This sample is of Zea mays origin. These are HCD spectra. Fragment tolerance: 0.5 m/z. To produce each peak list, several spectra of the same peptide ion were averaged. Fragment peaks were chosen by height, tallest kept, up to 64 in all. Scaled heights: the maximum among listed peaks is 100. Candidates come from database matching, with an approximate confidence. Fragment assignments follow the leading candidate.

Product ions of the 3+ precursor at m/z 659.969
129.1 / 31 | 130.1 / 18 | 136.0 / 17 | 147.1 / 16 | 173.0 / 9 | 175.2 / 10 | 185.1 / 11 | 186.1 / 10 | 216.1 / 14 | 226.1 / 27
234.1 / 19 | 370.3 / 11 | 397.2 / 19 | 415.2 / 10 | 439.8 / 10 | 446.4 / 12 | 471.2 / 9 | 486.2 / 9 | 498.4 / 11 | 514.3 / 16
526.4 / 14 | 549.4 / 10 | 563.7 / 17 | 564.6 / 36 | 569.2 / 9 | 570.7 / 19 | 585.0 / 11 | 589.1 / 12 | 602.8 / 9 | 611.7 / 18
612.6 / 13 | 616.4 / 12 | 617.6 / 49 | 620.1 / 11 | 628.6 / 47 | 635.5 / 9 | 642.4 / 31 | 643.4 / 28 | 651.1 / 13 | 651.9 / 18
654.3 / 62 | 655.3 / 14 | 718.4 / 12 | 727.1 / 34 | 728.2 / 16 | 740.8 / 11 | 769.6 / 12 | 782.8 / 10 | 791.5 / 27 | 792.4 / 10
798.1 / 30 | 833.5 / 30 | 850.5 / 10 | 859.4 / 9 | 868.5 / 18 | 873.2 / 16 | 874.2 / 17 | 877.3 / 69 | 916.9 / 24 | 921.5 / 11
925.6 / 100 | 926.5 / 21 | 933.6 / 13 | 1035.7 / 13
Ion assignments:
147.1	y1 +K
234.1	y2 +S
397.2	y3 +Y
740.8	y13(2+)
769.6	y14(2+) +G
798.1	y15(2+) +G
833.5	y16(2+) +A
877.3	y17(2+) +S
925.6	y18(2+) +P
617.6	y18(3+)
226.1	b2 +KP
498.4	b6
718.4	b8 +YG
727.1	b15(2+)
791.5	b16(2+) +E
873.2	b17(2+) +Y
129.1	y1-H2O
526.4	y4 or y15-H2O(3+)
654.3	precursor-H2O(3+)
136.0	immonium Y
Top hit: KPSAGGYGGGGRYEDEYSK
Confidence: very high, 99%
Lower-ranked matches: nothing close
Modified residues: none; Formula: C85H124N24O31; Backbone bonds with an ion: 11 of 18; Stretches of unproven order: Y7-G8, G9-D15